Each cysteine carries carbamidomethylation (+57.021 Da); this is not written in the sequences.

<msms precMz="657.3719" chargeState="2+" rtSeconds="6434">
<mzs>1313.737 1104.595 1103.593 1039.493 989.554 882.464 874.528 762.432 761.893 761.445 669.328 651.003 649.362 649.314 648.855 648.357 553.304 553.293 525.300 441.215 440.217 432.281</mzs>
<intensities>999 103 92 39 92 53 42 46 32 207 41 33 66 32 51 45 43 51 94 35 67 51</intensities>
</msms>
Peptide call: PLNDIITDLATK, very high, 99%
Modified residues: none; Formula: C58H100N14O20; Mass error: +4.1 ppm; Matched intensity: 83%; Backbone bonds with an ion: 6 of 11; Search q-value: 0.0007; Observed mass: 1312.729 Da
Annotation: y4 at 432.281, b4 at 440.217, b5 at 553.293, y6 at 648.357, precursor-NH3++ at 648.855, b6-NH3 at 649.362, y7 at 761.445, y8 at 874.528, b8 at 882.464, y9 at 989.554, y10 at 1103.593, y10 M+1 at 1104.595, precursor at 1313.737

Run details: The peptides come from proteins digested with trypsin. Run on timsTOF HT.